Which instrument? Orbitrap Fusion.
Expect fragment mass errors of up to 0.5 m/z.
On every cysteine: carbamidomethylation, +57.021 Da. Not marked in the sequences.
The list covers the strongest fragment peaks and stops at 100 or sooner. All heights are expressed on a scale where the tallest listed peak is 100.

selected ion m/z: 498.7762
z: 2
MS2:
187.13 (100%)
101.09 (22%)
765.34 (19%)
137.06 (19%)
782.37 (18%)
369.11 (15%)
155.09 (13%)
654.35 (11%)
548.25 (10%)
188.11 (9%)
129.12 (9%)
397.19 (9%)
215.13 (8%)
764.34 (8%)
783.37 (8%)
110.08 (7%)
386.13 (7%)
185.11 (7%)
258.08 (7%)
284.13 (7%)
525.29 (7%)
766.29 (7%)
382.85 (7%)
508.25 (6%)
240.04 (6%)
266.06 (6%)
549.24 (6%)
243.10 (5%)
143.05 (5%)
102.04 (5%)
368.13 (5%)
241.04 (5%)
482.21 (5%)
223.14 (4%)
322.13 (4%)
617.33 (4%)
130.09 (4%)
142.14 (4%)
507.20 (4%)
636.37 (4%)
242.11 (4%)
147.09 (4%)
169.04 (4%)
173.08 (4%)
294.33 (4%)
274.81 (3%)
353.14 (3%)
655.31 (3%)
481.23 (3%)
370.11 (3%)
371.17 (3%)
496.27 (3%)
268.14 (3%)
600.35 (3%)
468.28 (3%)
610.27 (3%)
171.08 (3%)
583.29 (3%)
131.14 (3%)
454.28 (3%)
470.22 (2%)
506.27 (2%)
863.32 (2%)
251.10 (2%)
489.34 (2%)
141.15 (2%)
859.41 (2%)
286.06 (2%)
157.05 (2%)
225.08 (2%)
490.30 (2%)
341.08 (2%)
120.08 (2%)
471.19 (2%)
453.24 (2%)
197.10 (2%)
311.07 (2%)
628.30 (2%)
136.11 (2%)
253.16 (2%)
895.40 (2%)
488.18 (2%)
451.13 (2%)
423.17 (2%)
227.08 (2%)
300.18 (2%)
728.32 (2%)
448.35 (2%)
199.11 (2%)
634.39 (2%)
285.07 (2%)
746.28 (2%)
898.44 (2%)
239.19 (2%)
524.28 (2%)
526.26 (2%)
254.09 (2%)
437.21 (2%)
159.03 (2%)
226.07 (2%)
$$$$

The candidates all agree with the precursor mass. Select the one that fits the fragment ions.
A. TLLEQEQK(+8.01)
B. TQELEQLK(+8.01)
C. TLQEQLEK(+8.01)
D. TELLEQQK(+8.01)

Answer C: TLQEQLEK(+8.01). Matched ions (b and y): 5 for A, 5 for B, 10 for C and 4 for D.

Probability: 99%
Ion assignments:
| m/z | ion |
|---|---|
| 187.13 | a_2 |
| 765.34 | y_6-NH3 |
| 137.06 | y_1-H2O |
| 782.37 | y_6 |
| 155.09 | y_1 |
| 654.35 | y_5 |
| 397.19 | y_3 |
| 215.13 | b_2 |
| 764.34 | y_6-H2O |
| 783.37 | y_6 isotope |
| 284.13 | y_2 |
| 525.29 | y_4 |
| 766.29 | y_6-NH3 isotope |
| 508.25 | y_4-NH3 |
| 655.31 | y_5 isotope |
| 600.35 | b_5 |
| 583.29 | b_5-NH3 |
| 454.28 | b_4-H2O |
| 197.10 | b_2-H2O |
| 895.40 | y_7 |
| 526.26 | y_4 isotope |